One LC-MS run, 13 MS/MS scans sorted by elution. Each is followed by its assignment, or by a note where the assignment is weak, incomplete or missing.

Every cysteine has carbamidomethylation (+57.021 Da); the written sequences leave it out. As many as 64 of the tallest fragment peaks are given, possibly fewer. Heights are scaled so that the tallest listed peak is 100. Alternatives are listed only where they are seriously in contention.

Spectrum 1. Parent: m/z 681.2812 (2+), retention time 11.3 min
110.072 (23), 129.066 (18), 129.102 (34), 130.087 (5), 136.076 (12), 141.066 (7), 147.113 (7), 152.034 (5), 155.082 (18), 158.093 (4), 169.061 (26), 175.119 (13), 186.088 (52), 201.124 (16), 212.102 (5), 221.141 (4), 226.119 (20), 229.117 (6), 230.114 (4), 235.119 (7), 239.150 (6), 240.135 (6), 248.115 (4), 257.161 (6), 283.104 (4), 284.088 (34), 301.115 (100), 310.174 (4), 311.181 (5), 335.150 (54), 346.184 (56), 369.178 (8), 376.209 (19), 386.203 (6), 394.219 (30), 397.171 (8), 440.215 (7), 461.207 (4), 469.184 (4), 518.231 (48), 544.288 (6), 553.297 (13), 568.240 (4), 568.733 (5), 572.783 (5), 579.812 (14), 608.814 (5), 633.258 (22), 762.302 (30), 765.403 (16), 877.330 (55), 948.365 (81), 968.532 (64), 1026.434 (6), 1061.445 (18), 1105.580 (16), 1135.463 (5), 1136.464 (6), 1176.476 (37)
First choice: GQDLADEDGN[Deamidated]GNR
Chance of being right: 98%
Not ruled out: n/a
Explained intensity: 55%; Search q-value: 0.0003; Precursor neutral mass: 1360.548 Da; Order not shown by the fragments: G1-Q2, G11-N12
Ions assigned: 158.093 -> a2, 169.061 -> b2-NH3, 175.119 -> y1, 186.088 -> b2, 201.124 -> internal DL-CO, 229.117 -> internal DL, 283.104 -> b3-H2O, 284.088 -> b3-NH3, 301.115 -> b3, 346.184 -> y3, 397.171 -> b4-NH3, 461.207 -> y4, 518.231 -> y5, 633.258 -> y6, 762.302 -> y7, 877.330 -> y8, 948.365 -> y9, 1061.445 -> y10, 1176.476 -> y11

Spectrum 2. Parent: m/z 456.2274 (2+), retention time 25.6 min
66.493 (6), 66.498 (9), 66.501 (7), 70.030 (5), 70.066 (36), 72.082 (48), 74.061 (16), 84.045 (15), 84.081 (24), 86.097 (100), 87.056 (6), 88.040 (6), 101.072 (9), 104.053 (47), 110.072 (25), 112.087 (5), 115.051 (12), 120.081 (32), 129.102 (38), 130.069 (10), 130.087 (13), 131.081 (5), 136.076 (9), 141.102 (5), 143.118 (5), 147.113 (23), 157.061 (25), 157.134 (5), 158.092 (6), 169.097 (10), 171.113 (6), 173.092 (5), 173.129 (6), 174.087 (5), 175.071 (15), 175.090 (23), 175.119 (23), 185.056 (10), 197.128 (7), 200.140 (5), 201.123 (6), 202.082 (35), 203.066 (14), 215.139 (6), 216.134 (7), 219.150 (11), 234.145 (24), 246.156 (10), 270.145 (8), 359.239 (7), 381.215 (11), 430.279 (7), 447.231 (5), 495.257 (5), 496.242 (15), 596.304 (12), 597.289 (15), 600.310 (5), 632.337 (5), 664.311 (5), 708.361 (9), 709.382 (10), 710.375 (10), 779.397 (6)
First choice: SNLTN[Deamidated]FSK
Chance of being right: 85%
Not ruled out: SN[Deamidated]LTNFSK (prob. 10%)
Positional isomers that this scan does not fully resolve.
Explained intensity: 42%; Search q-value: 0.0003; Precursor neutral mass: 910.440 Da; Order not shown by the fragments: S1-N2
Ions assigned (top candidate): 74.061 -> Imm-T, 84.081 -> Imm-K-NH3, 86.097 -> Imm-L/I, 87.056 -> Imm-N, 120.081 -> Imm-F, 129.102 -> y1-H2O, 130.087 -> y1-NH3, 147.113 -> y1, 174.087 -> a2, 185.056 -> b2-NH3, 202.082 -> b2, 216.134 -> y2-H2O, 234.145 -> y2, 381.215 -> y3, 496.242 -> y4, 597.289 -> y5, 710.375 -> y6

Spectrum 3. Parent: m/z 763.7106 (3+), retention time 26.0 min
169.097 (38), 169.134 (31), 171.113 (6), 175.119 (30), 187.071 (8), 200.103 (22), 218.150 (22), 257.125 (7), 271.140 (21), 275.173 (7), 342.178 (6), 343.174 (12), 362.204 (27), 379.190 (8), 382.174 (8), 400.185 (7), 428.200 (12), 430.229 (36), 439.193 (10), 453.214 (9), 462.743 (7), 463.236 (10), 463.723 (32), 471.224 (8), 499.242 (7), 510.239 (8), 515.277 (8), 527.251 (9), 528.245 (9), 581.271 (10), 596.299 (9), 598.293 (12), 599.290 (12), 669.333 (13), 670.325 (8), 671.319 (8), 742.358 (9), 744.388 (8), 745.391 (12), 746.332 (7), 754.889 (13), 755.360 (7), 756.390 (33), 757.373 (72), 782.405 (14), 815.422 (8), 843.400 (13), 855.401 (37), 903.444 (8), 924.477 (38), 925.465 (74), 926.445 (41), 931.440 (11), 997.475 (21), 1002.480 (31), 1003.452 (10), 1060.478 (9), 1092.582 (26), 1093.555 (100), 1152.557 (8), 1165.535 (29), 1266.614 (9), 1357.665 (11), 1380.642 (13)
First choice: AAQQGAAAGEAAAQPAPAPTQ[Deamidated]PDAK
Chance of being right: 95%
Not ruled out: n/a
Explained intensity: 51%; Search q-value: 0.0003; Precursor neutral mass: 2288.110 Da; Order not shown by the fragments: A1-Q3, Q4-A6, G9-E10, A13-Q14, P15-A16, P17-A18, P19-Q21, P22-D23, A24-K25
Ions assigned: 169.097 -> internal PA, 187.071 -> internal GE, 200.103 -> internal AQ, 218.150 -> y2, 257.125 -> internal QQ, 271.140 -> b3, 342.178 -> internal AAAQ, 379.190 -> y7²⁺, 382.174 -> b4-NH3, 430.229 -> y4, 439.193 -> b5-NH3, 463.236 -> y9²⁺, 510.239 -> b6-NH3, 527.251 -> b6, 581.271 -> b7-NH3, 598.293 -> b7, 669.333 -> b8, 757.373 -> y7, 855.401 -> b10, 925.465 -> y9, 926.445 -> b11, 997.475 -> b12, 1093.555 -> y11

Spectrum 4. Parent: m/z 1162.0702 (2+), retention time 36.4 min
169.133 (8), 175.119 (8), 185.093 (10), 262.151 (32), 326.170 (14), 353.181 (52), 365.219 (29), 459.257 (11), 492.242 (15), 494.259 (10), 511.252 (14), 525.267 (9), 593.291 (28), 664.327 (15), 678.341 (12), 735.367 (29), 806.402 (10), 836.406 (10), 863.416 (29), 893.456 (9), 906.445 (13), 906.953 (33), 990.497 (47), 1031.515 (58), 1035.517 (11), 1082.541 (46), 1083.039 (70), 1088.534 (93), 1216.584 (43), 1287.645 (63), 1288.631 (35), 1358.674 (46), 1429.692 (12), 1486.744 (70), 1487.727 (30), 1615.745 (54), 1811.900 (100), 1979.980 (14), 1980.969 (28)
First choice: ASPSPAPVEGAAAQGPAGAAATTESR as its M+1 isotope
Chance of being right: 99%
Not ruled out: n/a
Explained intensity: 91%; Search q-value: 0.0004; Precursor neutral mass: 2322.126 Da (M+1 peak); Order not shown by the fragments: A1-S2, P3-S4, P5-A6, P7-V8, P16-A17, T23-E24
Ions assigned: 175.119 -> y1, 185.093 -> internal SP, 262.151 -> y2, 326.170 -> internal PVE, 353.181 -> internal PSPA, 365.219 -> internal PAPV, 492.242 -> y4, 494.259 -> internal PAPVE, 511.252 -> b6, 525.267 -> internal PVEGAA, 593.291 -> y5, 664.327 -> y6, 735.367 -> y7, 806.402 -> y8, 836.406 -> b9, 863.416 -> y9, 906.445 -> y20²⁺, 906.953 -> y20²⁺ isotope, 990.497 -> y22²⁺, 1031.515 -> y11, 1035.517 -> b12, 1082.541 -> y24²⁺, 1083.039 -> y24²⁺ isotope, 1088.534 -> y12, 1216.584 -> y13, 1287.645 -> y14, 1358.674 -> y15, 1429.692 -> y16, 1486.744 -> y17, 1615.745 -> y18, 1811.900 -> y20, 1979.980 -> y22, 1980.969 -> y22 isotope

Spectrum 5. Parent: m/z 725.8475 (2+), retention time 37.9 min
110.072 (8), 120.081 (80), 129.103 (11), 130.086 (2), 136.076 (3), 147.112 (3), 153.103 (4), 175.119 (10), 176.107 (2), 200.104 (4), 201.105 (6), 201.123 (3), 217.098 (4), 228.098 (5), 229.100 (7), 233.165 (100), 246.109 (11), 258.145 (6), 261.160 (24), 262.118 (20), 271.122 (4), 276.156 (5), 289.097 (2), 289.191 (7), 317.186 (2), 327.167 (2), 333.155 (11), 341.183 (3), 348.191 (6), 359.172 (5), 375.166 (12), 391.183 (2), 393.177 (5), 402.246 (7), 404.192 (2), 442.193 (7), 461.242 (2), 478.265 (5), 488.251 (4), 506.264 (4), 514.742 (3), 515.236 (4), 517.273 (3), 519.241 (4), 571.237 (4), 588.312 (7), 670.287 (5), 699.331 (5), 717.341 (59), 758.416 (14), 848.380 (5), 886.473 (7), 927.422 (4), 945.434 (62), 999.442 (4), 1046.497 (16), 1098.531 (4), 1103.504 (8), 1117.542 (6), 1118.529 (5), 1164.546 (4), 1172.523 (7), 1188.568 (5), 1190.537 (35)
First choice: FNAACQGLADQVR as its M+1 isotope
Chance of being right: 99%
Not ruled out: n/a
Explained intensity: 27%; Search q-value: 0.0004; Precursor neutral mass: 1449.680 Da (M+1 peak); Order not shown by the fragments: F1-N2, G7-L8, Q11-V12
Ions assigned: 120.081 -> Imm-F, 175.119 -> y1, 262.118 -> b2, 333.155 -> b3, 402.246 -> y3, 404.192 -> b4, 517.273 -> y4, 588.312 -> y5, 758.416 -> y7, 886.473 -> y8, 1046.497 -> y9, 1117.542 -> y10, 1188.568 -> y11

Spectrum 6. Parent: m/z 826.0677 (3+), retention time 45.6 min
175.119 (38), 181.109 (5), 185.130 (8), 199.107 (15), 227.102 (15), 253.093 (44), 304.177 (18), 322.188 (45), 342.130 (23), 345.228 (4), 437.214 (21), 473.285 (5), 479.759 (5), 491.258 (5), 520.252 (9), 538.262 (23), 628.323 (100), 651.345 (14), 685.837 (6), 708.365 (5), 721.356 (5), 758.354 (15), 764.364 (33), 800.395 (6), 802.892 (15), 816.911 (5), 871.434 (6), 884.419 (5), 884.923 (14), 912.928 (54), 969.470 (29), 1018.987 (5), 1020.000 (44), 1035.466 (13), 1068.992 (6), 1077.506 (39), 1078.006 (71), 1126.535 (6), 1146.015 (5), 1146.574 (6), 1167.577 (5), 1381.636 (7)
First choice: ALHDTLGYYADAPEAEREQAVR as its M+1 isotope
Chance of being right: 99%
Not ruled out: n/a
Explained intensity: 87%; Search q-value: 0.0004; Precursor neutral mass: 2475.181 Da (M+1 peak); Order not shown by the fragments: A1-L2, A12-E14, A15-E18, A20-V21
Ions assigned: 175.119 -> y1, 185.130 -> b2, 199.107 -> internal PE-CO, 227.102 -> internal PE, 253.093 -> internal HD, 304.177 -> b3-H2O, 322.188 -> b3, 345.228 -> y3, 437.214 -> b4, 473.285 -> y4, 479.759 -> y8²⁺, 520.252 -> b5-H2O, 538.262 -> b5, 628.323 -> y11²⁺, 651.345 -> b6, 685.837 -> y12²⁺, 708.365 -> b7, 721.356 -> y13²⁺, 764.364 -> y20³⁺, 802.892 -> y14²⁺, 871.434 -> b8, 884.419 -> y15²⁺, 884.923 -> y15²⁺ isotope, 912.928 -> y16²⁺, 969.470 -> y17²⁺, 1020.000 -> y18²⁺, 1068.992 -> y19-NH3²⁺, 1077.506 -> y19²⁺, 1078.006 -> y19²⁺ isotope, 1167.577 -> y10-NH3

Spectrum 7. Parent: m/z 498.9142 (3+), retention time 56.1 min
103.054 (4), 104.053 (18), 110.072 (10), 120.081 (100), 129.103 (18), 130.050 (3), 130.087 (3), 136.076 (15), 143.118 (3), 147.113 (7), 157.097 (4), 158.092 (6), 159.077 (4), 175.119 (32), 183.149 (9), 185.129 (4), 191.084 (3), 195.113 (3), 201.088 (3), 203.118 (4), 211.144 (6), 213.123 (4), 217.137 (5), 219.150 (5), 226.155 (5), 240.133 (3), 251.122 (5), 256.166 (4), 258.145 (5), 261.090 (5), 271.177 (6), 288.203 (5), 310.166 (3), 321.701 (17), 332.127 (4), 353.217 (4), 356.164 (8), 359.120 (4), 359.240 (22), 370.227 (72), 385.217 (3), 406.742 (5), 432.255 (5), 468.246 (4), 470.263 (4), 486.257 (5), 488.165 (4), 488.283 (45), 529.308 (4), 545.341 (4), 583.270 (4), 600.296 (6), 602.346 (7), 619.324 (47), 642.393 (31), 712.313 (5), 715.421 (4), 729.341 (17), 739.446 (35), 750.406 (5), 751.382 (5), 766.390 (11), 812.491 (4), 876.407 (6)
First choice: KLEN[Deamidated]NEFMEALR
Chance of being right: 90%
Not ruled out: KLENN[Deamidated]EFMEALR (prob. 5%)
Positional isomers that this scan does not fully resolve.
Explained intensity: 52%; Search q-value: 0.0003; Precursor neutral mass: 1493.721 Da; Order not shown by the fragments: K1-N4
Ions assigned (top candidate): 104.053 -> Imm-M, 120.081 -> Imm-F, 158.092 -> y1-NH3, 175.119 -> y1, 185.129 -> internal AL, 201.088 -> internal EA, 261.090 -> internal ME, 271.177 -> y2-NH3, 288.203 -> y2, 310.166 -> y5²⁺, 332.127 -> internal MEA, 353.217 -> b3-H2O, 359.120 -> internal EN[Deamidated]N, 359.240 -> y3, 468.246 -> b4-H2O, 486.257 -> b4, 488.165 -> internal EN[Deamidated]NE, 488.283 -> y4, 583.270 -> b5-NH3, 600.296 -> b5, 619.324 -> y5, 712.313 -> b6-NH3, 729.341 -> b6, 766.390 -> y6, 876.407 -> b7

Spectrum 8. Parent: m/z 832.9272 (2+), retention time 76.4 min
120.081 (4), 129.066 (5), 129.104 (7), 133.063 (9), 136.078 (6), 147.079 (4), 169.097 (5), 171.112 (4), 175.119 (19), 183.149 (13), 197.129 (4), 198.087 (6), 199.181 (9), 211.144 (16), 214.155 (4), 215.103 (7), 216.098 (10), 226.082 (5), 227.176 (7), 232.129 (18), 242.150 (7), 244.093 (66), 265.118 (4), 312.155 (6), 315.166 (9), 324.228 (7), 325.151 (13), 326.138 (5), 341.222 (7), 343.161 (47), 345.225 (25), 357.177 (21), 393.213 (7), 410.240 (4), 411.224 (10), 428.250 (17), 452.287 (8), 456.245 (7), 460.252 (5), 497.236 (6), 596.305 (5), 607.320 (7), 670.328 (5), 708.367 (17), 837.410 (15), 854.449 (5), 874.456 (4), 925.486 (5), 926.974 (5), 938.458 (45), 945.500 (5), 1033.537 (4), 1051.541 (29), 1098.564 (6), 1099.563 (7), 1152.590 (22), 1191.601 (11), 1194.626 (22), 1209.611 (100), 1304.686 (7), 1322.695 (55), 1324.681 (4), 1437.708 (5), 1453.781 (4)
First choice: VN[Deamidated]QIGTLTETFDAVR
Chance of being right: 98%
Not ruled out: n/a
Explained intensity: 70%; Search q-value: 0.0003; Precursor neutral mass: 1663.840 Da; Order not shown by the fragments: V1-N2, A13-V14
Ions assigned: 120.081 -> Imm-F, 171.112 -> internal IG, 175.119 -> y1, 214.155 -> internal QI-CO, 215.103 -> b2, 216.098 -> internal N[Deamidated]Q-CO, 242.150 -> internal QI, 244.093 -> internal N[Deamidated]Q, 315.166 -> a3, 325.151 -> b3-H2O, 326.138 -> b3-NH3, 343.161 -> b3, 345.225 -> y3, 357.177 -> internal N[Deamidated]QI, 428.250 -> a4, 456.245 -> b4, 460.252 -> y4, 596.305 -> b6-H2O, 607.320 -> y5, 708.367 -> y6, 837.410 -> y7, 938.458 -> y8, 1033.537 -> y9-H2O, 1051.541 -> y9, 1152.590 -> y10, 1191.601 -> y11-H2O, 1209.611 -> y11, 1304.686 -> y12-H2O, 1322.695 -> y12

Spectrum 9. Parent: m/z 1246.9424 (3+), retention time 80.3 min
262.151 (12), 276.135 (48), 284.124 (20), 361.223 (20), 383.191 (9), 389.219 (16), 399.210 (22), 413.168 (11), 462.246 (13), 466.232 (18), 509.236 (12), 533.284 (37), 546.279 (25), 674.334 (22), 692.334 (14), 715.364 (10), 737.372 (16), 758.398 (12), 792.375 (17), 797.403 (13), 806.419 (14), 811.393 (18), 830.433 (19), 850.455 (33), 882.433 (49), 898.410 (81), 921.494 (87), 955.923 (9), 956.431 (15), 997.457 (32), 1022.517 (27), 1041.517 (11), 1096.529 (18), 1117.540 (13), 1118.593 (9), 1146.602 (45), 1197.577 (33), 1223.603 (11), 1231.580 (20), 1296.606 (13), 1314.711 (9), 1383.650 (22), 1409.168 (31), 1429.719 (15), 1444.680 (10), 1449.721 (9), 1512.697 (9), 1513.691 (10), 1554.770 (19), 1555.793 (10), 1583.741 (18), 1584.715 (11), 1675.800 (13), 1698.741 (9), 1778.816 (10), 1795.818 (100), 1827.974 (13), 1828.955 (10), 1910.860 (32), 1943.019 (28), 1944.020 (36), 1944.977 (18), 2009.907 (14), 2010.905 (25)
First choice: AFGLPGGHLAPGAPADVTVVDPDAEWTVDAHQFHSR as its M+1 isotope
Chance of being right: 99%
Not ruled out: n/a
Explained intensity: 81%; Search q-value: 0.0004; Precursor neutral mass: 3737.805 Da (M+1 peak); Order not shown by the fragments: A1-G3, P5-H8, P11-A13, P14-D16, V17-V19, P22-D23, S35-R36
Ions assigned: 262.151 -> y2, 276.135 -> b3, 284.124 -> internal PAD, 361.223 -> a4, 383.191 -> internal PADV, 389.219 -> b4, 399.210 -> y3, 413.168 -> internal PDAE, 462.246 -> internal PGGHL, 509.236 -> internal PGAPAD, 533.284 -> internal PGGHLA, 546.279 -> y4, 674.334 -> y5, 692.334 -> y11²⁺, 715.364 -> b16²⁺, 737.372 -> b8, 792.375 -> y13²⁺, 806.419 -> b18-H2O²⁺, 811.393 -> y6, 850.455 -> b9, 882.433 -> y7, 898.410 -> y15²⁺, 921.494 -> b10, 955.923 -> y16²⁺, 956.431 -> y16²⁺ isotope, 997.457 -> y8, 1096.529 -> y9, 1146.602 -> b13, 1197.577 -> y10, 1296.606 -> y23²⁺, 1383.650 -> y11, 1409.168 -> y26²⁺, 1429.719 -> b16, 1444.680 -> y27²⁺, 1512.697 -> y12, 1513.691 -> y12 isotope, 1583.741 -> y13, 1795.818 -> y15, 1827.974 -> b20, 1910.860 -> y16, 1943.019 -> b21, 1944.020 -> b21 isotope, 2009.907 -> y17, 2010.905 -> y17 isotope

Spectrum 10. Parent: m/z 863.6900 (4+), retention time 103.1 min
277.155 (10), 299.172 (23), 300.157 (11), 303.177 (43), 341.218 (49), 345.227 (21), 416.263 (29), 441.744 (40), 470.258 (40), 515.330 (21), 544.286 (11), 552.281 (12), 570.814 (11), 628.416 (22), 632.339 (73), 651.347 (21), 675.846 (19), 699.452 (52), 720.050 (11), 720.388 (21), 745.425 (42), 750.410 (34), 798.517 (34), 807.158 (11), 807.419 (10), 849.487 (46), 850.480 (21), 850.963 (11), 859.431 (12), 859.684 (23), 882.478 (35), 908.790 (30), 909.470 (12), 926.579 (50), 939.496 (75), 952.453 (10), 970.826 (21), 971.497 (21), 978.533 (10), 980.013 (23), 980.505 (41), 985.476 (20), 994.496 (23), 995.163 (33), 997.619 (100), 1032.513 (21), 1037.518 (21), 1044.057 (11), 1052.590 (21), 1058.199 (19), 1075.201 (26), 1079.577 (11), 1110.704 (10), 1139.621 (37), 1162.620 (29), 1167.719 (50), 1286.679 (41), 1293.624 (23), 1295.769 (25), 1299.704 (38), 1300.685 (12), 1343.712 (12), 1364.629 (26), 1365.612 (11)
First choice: NLLEAWHDAQDAKEESLTLFSLGHLSLEQR as its M+1 isotope
Chance of being right: 98%
Not ruled out: n/a
Explained intensity: 43%; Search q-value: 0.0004; Precursor neutral mass: 3450.731 Da (M+1 peak); Order not shown by the fragments: N1-L2, H7-D11, S16-L19, S26-E28, Q29-R30
Ions assigned: 303.177 -> y2, 341.218 -> b3, 441.744 -> y7²⁺, 470.258 -> b4, 632.339 -> y5, 720.050 -> y19³⁺, 720.388 -> y19³⁺ isotope, 745.425 -> y6, 850.963 -> y15²⁺, 882.478 -> y7, 908.790 -> y24³⁺, 939.496 -> y8, 970.826 -> y25³⁺, 971.497 -> y17-NH3²⁺, 980.013 -> y17²⁺, 994.496 -> y26³⁺, 1037.518 -> y27³⁺, 1044.057 -> y18²⁺, 1052.590 -> y9, 1075.201 -> y28³⁺, 1079.577 -> y19²⁺, 1139.621 -> y10, 1286.679 -> y11, 1364.629 -> b12

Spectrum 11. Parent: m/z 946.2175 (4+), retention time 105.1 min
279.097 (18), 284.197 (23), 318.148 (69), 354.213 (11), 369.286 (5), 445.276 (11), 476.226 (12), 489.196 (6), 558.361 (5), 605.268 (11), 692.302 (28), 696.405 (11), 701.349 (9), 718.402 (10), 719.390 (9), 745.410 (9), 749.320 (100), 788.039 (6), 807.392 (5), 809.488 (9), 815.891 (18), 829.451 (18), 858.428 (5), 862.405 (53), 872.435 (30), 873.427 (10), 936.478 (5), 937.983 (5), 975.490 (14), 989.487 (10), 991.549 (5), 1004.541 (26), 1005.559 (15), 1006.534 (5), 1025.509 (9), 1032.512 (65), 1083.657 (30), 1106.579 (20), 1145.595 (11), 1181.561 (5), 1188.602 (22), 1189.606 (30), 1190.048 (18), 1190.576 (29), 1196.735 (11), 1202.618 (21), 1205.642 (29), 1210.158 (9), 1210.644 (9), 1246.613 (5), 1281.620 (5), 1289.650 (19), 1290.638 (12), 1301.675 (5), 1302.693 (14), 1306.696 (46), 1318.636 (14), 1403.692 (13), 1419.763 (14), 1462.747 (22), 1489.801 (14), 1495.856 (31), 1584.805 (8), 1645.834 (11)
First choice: KSGQVATDHTGATFTQLFSANTDLSGLGLIGSEWDR as its M+1 isotope
Chance of being right: 90%
Not ruled out: n/a
Explained intensity: 42%; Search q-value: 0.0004; Precursor neutral mass: 3780.841 Da (M+1 peak); Order not shown by the fragments: K1-T10, G11-F14, T15-Q16, F18-S19, A20-L24, W34-R36
Ions assigned: 284.197 -> internal LGL, 476.226 -> y3, 605.268 -> y4, 692.302 -> y5, 701.349 -> b14²⁺, 749.320 -> y6, 807.392 -> b16-NH3²⁺, 815.891 -> b16²⁺, 862.405 -> y7, 872.435 -> b17²⁺, 975.490 -> y8, 989.487 -> b19²⁺, 1025.509 -> b10, 1032.512 -> y9, 1145.595 -> y10, 1181.561 -> b23-NH3²⁺, 1202.618 -> y11, 1246.613 -> b24²⁺, 1281.620 -> b25-NH3²⁺, 1289.650 -> y12, 1318.636 -> b26²⁺, 1403.692 -> b28²⁺

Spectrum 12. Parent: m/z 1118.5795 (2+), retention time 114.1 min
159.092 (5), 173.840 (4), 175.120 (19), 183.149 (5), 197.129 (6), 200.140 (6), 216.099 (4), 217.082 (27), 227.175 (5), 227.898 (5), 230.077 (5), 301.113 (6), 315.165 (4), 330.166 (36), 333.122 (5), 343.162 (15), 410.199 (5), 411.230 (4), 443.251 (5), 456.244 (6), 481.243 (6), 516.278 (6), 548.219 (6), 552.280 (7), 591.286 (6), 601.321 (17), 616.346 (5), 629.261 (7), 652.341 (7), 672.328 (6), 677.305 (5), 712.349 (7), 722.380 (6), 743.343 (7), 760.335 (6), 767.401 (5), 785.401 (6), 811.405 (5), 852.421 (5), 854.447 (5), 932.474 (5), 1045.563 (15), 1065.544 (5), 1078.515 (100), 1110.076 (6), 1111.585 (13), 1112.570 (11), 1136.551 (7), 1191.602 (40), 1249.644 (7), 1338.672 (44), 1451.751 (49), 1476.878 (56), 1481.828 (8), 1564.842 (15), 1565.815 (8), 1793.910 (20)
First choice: SELLNN[Deamidated]ILFLPEAASTFAER
Chance of being right: 55%
Not ruled out: SELLN[Deamidated]NILFLPEAASTFAER (prob. 45%)
Positional isomers that this scan does not fully resolve.
Precursor neutral mass: 2235.144 Da
Ions assigned (top candidate): 175.120 -> y1, 217.082 -> b2, 227.175 -> internal LL, 230.077 -> internal NN[Deamidated], 330.166 -> b3, 343.162 -> internal LNN[Deamidated], 443.251 -> b4, 456.244 -> internal LLNN[Deamidated], 672.328 -> b6, 767.401 -> b7-H2O, 785.401 -> b7, 852.421 -> y8, 1045.563 -> b9, 1078.515 -> y10, 1110.076 -> precursor-NH3²⁺, 1191.602 -> y11, 1338.672 -> y12, 1451.751 -> y13, 1564.842 -> y14, 1793.910 -> y16

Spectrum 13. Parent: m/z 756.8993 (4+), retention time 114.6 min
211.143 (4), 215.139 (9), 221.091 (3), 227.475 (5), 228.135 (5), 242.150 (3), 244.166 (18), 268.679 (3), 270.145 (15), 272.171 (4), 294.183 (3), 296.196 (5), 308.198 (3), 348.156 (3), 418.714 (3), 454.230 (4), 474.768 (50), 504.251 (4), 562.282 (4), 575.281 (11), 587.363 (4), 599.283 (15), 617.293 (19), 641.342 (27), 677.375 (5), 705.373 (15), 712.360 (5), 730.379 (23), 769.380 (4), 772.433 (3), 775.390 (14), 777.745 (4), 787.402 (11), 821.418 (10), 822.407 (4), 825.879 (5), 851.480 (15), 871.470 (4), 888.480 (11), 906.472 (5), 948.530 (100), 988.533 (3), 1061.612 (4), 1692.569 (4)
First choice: PATPSYIGYNEETNLVTIIPPLPGGWPK
Chance of being right: 90%
Not ruled out: n/a
Explained intensity: 71%; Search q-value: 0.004; Precursor neutral mass: 3023.568 Da; Order not shown by the fragments: P1-T3, P4-S5, Y9-I18, P21-L22, P23-W26, P27-K28
Ions assigned: 211.143 -> internal IP, 215.139 -> internal TI, 221.091 -> internal GY, 228.135 -> internal NL, 242.150 -> a3, 244.166 -> y2, 270.145 -> b3, 308.198 -> internal IPP, 348.156 -> internal PSY, 454.230 -> b5, 474.768 -> y9²⁺, 599.283 -> b6-H2O, 617.293 -> b6, 641.342 -> y6, 712.360 -> b7-H2O, 730.379 -> b7, 787.402 -> b8, 851.480 -> y8, 948.530 -> y9, 1061.612 -> y10

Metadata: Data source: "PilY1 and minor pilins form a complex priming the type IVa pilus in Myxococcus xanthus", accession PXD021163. The sample analysed here came from Myxococcus xanthus DK 1622. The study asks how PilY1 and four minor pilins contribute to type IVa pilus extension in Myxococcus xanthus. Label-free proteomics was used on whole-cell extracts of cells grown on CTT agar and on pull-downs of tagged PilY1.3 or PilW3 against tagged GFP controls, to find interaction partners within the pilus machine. Sample details: strain: DK1622 derivative. Proteins were digested with trypsin. Data were collected on Q Exactive.